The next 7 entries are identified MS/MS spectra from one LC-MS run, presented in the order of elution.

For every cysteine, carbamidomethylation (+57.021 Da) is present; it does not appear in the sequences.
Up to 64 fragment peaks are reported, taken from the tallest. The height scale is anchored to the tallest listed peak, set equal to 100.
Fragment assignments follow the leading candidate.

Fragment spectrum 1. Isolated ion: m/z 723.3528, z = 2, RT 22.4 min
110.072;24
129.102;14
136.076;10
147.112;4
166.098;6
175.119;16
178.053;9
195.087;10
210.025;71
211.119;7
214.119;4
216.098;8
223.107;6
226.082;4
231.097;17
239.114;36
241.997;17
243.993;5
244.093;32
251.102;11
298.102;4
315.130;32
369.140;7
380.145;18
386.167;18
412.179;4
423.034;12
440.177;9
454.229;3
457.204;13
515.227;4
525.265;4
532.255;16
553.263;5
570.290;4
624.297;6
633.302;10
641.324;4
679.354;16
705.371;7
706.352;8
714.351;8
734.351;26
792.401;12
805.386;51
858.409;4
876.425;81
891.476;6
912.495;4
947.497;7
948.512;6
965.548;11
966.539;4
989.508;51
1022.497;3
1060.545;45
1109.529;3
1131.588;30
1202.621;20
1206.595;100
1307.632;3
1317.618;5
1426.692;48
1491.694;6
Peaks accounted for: y1+ +R (175.119) | y4+ +PME (532.255) | y5+ +T (633.302) | y6+ +T (734.351) | y7+ +A (805.386) | y8+ +A (876.425) | y9+ +L (989.508) | y10+ +A (1060.545) | y11+ +A (1131.588) | y12+ +A (1202.621) | b2+ +NE (244.093) | b3+ +A (315.130) | b4+ +A (386.167) | b5+ +A (457.204) | b6+ +L (570.290) | b7+ +A (641.324) | y4-NH3+ (515.227) | y8-H2O+ (858.409) | b2-H2O+ (226.082) | b3-NH3+ (298.102) | b4-NH3+ (369.140) | b5-NH3+ (440.177) | b6-NH3+ (553.263) | b7-NH3+ (624.297) | a2+ (216.098) | precursor-H2O++ (714.351) | int AAA (214.119)
Match: NEAAALAATTPMER (0.90)

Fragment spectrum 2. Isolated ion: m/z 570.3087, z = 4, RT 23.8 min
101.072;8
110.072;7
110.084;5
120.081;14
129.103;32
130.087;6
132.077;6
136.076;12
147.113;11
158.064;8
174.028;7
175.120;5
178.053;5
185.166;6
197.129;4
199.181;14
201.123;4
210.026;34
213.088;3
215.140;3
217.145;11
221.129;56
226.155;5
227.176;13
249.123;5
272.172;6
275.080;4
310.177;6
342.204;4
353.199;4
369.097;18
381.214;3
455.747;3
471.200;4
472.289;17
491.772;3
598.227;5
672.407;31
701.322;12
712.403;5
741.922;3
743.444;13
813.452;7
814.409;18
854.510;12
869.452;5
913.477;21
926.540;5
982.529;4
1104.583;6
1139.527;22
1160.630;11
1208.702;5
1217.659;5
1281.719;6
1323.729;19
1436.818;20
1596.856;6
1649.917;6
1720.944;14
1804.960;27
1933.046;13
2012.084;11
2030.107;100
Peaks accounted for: y1+ +K (147.113) | y2+ +Y (310.177) | y3+ +A (381.214) | y6+ +AFL (712.403) | y7+ +T (813.452) | y8+ +L (926.540) | y16+ (1804.960) | y17+ +K (1933.046) | y18+ +P (2030.107) | b2+ +TF (249.123) | y1-H2O+ (129.103) | y1-NH3+ (130.087) | y18-H2O+ (2012.084) | a2+ (221.129) | int LT-H2O (197.129) | int LT (215.140) | int PK (226.155) | immonium H (110.072) | immonium F (120.081) | immonium Y (136.076)
Match: TFPKDDASKKPHLTAFLAYK (0.99)

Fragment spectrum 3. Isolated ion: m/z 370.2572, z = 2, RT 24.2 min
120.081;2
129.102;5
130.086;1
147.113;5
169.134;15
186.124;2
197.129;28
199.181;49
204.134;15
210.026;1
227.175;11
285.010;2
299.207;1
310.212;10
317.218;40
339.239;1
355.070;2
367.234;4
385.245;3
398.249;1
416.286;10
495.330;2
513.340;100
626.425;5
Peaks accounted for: y1+ +K (147.113) | y2+ +G (204.134) | y3+ +I (317.218) | y4+ +V (416.286) | y5+ +P (513.340) | y6+ +L (626.425) | b2+ +IL (227.175) | y1-H2O+ (129.102) | y1-NH3+ (130.086) | y2-H2O+ (186.124) | y3-H2O+ (299.207) | a2+ (199.181) | int PV-CO (169.134) | int PV (197.129) | int LPV (310.212) | int PVIG (367.234)
Match: ILPVIGK (0.99)

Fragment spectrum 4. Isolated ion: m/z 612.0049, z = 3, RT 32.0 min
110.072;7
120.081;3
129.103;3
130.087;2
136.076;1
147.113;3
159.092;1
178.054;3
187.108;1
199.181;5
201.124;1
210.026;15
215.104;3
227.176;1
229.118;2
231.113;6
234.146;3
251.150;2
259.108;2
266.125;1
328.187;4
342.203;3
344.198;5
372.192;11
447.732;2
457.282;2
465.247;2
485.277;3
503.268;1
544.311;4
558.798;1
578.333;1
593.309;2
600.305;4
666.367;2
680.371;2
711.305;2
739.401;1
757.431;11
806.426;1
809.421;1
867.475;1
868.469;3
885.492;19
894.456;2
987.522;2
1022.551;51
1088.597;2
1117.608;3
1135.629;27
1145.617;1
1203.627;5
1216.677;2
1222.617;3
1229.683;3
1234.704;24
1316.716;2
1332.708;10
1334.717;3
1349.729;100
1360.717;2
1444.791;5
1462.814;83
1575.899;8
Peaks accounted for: y1+ +K (147.113) | y2+ +S (234.146) | y5+ +PNV (544.311) | y7+ +GR (757.431) | y8+ +Q (885.492) | y9+ +H (1022.551) | y10+ +I (1135.629) | y11+ +V (1234.704) | y12+ +D (1349.729) | y13+ +I (1462.814) | y14+ +I (1575.899) | b2+ +[-17.0265]-QF (259.108) | b3+ +I (372.192) | b4+ +I (485.277) | b5+ +D (600.305) | y1-H2O+ (129.103) | y1-NH3+ (130.087) | y8-H2O+ (867.475) | y8-NH3+ (868.469) | y9-NH3++ (503.268) | y12-NH3+ (1332.708) | y12-H2O++ (666.367) | b10-H2O++ (558.798) | a2+ (231.113) | a3+ (344.198) | a4+ (457.282) | int VS (187.108) | int II-CO (199.181) | int ID-CO (201.124) | int DV (215.104) | int II (227.176) | int ID (229.118) | int IH (251.150) | int HQ (266.125) | int IDV (328.187) | int IID (342.203) | int DVIH (465.247) | immonium H (110.072) | immonium F (120.081)
Match: [-17.0265]-QFIIDVIHQGRPNVSK (0.99)

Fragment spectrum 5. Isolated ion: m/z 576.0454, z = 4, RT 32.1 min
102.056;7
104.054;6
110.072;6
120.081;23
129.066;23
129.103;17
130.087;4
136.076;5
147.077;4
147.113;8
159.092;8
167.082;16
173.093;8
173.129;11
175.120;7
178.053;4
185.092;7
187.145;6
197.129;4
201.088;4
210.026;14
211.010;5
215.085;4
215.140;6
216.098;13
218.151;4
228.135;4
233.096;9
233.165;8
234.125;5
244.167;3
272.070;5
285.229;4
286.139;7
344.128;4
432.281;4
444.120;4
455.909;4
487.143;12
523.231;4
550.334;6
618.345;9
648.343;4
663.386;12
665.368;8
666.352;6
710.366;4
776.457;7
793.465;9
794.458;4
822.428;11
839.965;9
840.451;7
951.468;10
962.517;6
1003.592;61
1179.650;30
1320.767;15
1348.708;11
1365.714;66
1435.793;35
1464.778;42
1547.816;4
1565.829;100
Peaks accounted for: y1+ +K (147.113) | y2+ +A (218.151) | y4+ +LT (432.281) | y10+ (1179.650) | y12+ +AD (1365.714) | y12+++ (455.909) | y13+ +V (1464.778) | y14+ +T (1565.829) | y15++ +L (839.965) | y1-H2O+ (129.103) | y1-NH3+ (130.087) | y14-H2O+ (1547.816) | b3-H2O+ (344.128) | a1+ (102.056) | a2+ (233.096) | int TA (173.093) | int LT-CO (187.145) | int LT-H2O (197.129) | int LT (215.140) | int TN (216.098) | int VAD (286.139) | immonium M (104.054) | immonium H (110.072) | immonium F (120.081)
Match: EMTNFLTVADHELRPDLTAK (0.90)

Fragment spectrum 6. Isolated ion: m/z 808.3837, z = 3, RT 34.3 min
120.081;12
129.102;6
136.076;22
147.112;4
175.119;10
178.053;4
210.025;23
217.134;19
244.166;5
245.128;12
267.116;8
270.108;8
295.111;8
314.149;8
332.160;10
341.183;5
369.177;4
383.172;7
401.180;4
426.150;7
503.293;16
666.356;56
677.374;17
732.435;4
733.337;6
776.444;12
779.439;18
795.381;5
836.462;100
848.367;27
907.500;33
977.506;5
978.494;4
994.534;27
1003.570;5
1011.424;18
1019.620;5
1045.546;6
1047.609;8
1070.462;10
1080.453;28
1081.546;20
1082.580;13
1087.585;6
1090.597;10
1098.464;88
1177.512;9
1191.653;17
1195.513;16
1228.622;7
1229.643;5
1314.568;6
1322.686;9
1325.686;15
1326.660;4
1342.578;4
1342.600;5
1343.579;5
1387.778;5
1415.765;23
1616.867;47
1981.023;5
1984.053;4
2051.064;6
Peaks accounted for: y1+ +R (175.119) | y4+ +TNI (503.293) | y5+ +Y (666.356) | y6+ +I (779.439) | y7+ +G (836.462) | y8+ +A (907.500) | y9+ +S (994.534) | y11+ +FS (1228.622) | y12+ +P (1325.686) | b5+ (733.337) | b6+ +D (848.367) | b7+ +Y (1011.424) | b8+ +S (1098.464) | b9+ +P (1195.513) | b10+ +F (1342.578) | y9-NH3+ (977.506) | b8-H2O+ (1080.453) | b9-H2O+ (1177.512) | a8+ (1070.462) | int PF-CO (217.134) | int PF (245.128) | int SPF-H2O (314.149) | int SPF (332.160) | immonium F (120.081) | immonium Y (136.076) | b10+ iso1 (1343.579)
Match: NFRWEDYSPFSSAGIYTNIR (0.99)

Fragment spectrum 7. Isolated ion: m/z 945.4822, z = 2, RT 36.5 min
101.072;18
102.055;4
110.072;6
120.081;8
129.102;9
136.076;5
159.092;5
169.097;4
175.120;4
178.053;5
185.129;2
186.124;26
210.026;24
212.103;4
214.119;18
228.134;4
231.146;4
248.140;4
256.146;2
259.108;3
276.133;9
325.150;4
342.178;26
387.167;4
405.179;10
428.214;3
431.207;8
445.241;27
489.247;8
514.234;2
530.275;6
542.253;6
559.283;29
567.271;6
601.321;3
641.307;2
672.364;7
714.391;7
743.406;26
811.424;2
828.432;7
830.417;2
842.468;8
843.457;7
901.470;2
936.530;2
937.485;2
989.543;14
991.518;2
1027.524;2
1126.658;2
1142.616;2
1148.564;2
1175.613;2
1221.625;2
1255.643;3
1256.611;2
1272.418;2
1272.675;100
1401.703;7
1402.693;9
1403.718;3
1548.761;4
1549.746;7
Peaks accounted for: y4+ (445.241) | y5+ +N (559.283) | y6+ +I (672.364) | y7+ +A (743.406) | y8+ +V (842.468) | y9+ +F (989.543) | y10+ +W (1175.613) | y11+ +P (1272.675) | y12+ +E (1401.703) | b2+ +NV (214.119) | b3+ +Q (342.178) | b4+ +F (489.247) | y1-H2O+ (129.102) | y4-NH3+ (428.214) | y5-NH3+ (542.253) | y11-NH3+ (1255.643) | y14-NH3++ (830.417) | b3-NH3+ (325.150) | a2+ (186.124) | int AI (185.129) | int NP (212.103) | int VQ (228.134) | int QF-CO (248.140) | int QF (276.133) | int QFE-H2O (387.167) | int QFE (405.179) | int PWF (431.207) | int PWFV (530.275) | immonium Q (101.072) | immonium E (102.055) | immonium F (120.081) | immonium W (159.092)
Match: NVQFEPWFVAINPNSK (0.99)

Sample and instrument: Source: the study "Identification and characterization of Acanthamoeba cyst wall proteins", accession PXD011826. Sampled organism(s): Acanthamoeba castellanii str. Neff. Proteomic identification of cyst wall proteins of Acanthamoeba castellanii from purified mature cyst walls. Biological replicates were digested in solution or in gel with trypsin or chymotrypsin and analysed by LC-MS/MS to identify lectin families. Conditions of this sample: strain: Neff; material: purified mature cyst walls. Enzyme: trypsin.